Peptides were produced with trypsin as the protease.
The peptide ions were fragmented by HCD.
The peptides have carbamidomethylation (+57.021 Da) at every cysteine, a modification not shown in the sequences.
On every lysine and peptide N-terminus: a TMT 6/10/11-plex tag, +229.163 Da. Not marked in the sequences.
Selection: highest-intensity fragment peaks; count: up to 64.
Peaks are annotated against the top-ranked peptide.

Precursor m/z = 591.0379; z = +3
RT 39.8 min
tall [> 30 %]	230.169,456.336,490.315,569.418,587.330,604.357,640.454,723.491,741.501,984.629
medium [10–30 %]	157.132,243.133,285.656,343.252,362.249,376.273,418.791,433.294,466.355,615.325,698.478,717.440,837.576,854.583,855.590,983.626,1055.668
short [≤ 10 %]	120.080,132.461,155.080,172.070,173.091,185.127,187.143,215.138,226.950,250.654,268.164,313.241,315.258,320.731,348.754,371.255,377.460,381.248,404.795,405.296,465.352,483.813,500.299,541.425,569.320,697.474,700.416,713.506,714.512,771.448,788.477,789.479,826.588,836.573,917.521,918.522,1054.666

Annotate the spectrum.
y1 376.273
y2 433.294
y3 490.315
y4 604.357
y5 717.440
y6 788.477
y7 917.521
b1 343.252
b2 456.336
b3 569.418
b4 640.454
b5 741.501
b6 854.583
b7 983.626
b8 1054.666
y4-17 587.330
y5-17 700.416
y6-17 771.448
b5-18 723.491
b6-18 836.573
a1 315.258
a3 541.425
a5 713.506
a6 826.588
internal AT-18 155.080
internal LA-28 157.132
internal NG 172.070
internal AT 173.091
internal LA 185.127
internal TI-28 187.143
internal TI 215.138
internal IE 243.133
intact tag 230.169

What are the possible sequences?
1. LLLATIEAINGGK, 99%

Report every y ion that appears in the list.
y1, y2, y3, y4, y5, y6 and y7.

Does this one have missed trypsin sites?
None.

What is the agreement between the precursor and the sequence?
Against the calculated m/z of 591.0413, the error is -5.7 ppm.

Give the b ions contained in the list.
b1, b2, b3, b4, b5, b6, b7 and b8.